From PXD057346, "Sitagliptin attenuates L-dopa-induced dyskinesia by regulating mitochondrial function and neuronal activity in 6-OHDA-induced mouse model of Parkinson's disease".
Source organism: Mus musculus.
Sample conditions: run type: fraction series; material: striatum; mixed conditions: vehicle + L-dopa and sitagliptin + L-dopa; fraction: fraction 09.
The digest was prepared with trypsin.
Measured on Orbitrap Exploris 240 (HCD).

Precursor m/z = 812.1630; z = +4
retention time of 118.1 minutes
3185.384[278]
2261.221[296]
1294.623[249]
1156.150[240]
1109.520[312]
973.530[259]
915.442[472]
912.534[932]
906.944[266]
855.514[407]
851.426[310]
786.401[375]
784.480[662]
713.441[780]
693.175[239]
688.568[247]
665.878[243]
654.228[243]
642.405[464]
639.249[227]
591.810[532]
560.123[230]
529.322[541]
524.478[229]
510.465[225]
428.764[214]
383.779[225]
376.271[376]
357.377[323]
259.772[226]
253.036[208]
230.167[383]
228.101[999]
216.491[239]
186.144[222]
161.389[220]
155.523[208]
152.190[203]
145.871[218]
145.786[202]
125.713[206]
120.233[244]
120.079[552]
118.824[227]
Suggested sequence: (tmt)-WLLAAAGVEFEEEFLETREQYEK(tmt)
Confidence in the match: probable
Modified residues: a TMT 6/10/11-plex tag on the N-terminus and a TMT 6/10/11-plex tag on K23; Molecular formula: C144[13C]8H227N31[15N]2O45; Share of listed intensity explained: 45%; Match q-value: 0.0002; Protein match: Glutathione S-transferase A4 (Gsta4, P24472)
Ions assigned: 912.53 [b7] | 713.44 [b4] | 784.48 [b5] | 120.08 [Imm-F] | 529.32 [b2] | 591.81 [y7^2] | 915.44 [y12^2] | 642.41 [b3] | 855.51 [b6] | 230.17 [whole tag] | 376.27 [y1] | 786.40 [y10^2] | 1294.62 [y8-NH3]